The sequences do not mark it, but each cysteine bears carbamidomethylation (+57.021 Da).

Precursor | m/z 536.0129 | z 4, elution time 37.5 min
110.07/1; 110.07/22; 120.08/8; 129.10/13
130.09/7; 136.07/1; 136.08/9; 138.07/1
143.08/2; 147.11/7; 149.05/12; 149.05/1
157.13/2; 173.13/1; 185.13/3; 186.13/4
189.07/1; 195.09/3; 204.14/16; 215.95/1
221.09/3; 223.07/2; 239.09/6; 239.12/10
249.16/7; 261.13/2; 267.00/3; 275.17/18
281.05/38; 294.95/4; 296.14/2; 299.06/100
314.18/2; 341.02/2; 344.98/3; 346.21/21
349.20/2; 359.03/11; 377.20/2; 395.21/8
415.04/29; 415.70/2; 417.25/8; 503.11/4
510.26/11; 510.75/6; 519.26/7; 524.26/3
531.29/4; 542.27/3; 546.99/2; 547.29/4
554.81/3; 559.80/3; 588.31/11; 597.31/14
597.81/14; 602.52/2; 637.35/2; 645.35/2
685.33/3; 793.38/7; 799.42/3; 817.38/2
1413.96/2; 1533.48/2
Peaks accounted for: 110.07 -> immonium H | 120.08 -> immonium F | 129.10 -> y1-H2O+ | 130.09 -> y1-NH3+ | 147.11 -> y1+ | 186.13 -> y2-H2O+ | 204.14 -> y2+ | 239.12 -> b2+ | 275.17 -> y3+ | 296.14 -> b3+ | 346.21 -> y4+ | 377.20 -> b4-H2O+ | 395.21 -> b4+ | 417.25 -> y5+ | 510.26 -> b10-H2O++ | 519.26 -> b10++ | 524.26 -> b5-H2O+ | 531.29 -> y6+ | 542.27 -> b5+ | 559.80 -> b11-H2O++ | 588.31 -> b12-H2O++ | 597.31 -> b12++ | 637.35 -> b6-H2O+ | 685.33 -> y8-NH3+ | 817.38 -> y9+
ID: HTGVFLSTHGVGMN[Deamidated]GNNAAAGK
Estimated confidence: 80%
Other candidates: HTGVFLSTHGVGMNGN[Deamidated]NAAAGK, 15%
Too few site-determining ions to place the modification firmly.
Source protein: AN1-type zinc finger protein 4 (ZFAND4, Q86XD8)
Residues: 619-640
Observed mass: 2140.022 Da

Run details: Sample organism: Homo sapiens. MS/MS fragmentation: HCD.